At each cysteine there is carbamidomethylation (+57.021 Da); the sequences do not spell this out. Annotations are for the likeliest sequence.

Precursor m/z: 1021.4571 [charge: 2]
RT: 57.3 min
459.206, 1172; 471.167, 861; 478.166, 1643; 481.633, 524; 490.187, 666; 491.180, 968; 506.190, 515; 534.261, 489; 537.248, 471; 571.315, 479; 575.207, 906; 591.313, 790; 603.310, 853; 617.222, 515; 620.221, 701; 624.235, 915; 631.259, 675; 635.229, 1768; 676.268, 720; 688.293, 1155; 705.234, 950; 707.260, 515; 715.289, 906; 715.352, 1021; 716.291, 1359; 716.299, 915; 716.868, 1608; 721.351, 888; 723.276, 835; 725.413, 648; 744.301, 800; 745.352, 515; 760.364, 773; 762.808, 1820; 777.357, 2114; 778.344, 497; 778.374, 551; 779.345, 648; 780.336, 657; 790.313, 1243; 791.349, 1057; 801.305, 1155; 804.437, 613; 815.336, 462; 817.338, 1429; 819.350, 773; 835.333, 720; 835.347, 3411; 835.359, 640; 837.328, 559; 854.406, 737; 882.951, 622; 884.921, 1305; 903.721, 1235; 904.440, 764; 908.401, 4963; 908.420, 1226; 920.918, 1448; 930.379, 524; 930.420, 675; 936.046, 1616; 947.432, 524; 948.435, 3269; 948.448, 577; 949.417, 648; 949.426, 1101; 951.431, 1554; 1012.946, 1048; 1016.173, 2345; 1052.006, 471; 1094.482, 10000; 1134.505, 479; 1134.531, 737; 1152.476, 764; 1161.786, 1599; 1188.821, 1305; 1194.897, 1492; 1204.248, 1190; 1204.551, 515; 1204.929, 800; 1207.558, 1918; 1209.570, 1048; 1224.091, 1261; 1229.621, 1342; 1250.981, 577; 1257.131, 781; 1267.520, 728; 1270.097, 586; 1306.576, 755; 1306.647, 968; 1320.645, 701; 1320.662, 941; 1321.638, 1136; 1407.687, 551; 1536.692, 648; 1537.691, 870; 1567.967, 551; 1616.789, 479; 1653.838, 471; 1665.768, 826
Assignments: 777.357 = y7+; 908.401 = y8+ +M; 1094.482 = y9+ +W; 1207.558 = y10+ +I; 1320.645 = y11+ +L; 1407.687 = y12+ +S; 1665.768 = y14+ +EE; 506.190 = b5+; 635.229 = b6+ +E; 835.347 = b8+ +SL; 948.435 = b9+ +I; 1134.505 = b10+ +W; 760.364 = y13-NH3++; 617.222 = b6-H2O+; 817.338 = b8-H2O+; 930.420 = b9-H2O+; 1012.946 = prec-NH3++; 459.206 = internal EESL
Interpretation: GFGDEESLIWMGEDDTIK
Confidence in the match: high, 90%
Mods: none | Formula: C89H132N20O33S | Monoisotopic mass: 2040.8986 Da | Intensity explained: 33% | Bonds covered: 8 of 17 | Protein match: Acetate--CoA ligase (NEF87_005086, A0ABY6HZQ2) | Protein positions: 94-111 | Protein's organism: Candidatus Lokiarchaeum | Residues the ladder does not order: G1-D4, G12-K18

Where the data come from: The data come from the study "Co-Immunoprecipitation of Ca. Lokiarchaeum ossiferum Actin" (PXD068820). The sample is from Candidatus Lokiarchaeum ossiferum. Recorded for this sample: material: formaldehyde-crosslinked cell lysate; treatment: anti-Lokiactin antibody pull-down; extract: immunoprecipitation, on-bead digest. Protein cleavage by trypsin. The data come from timsTOF HT.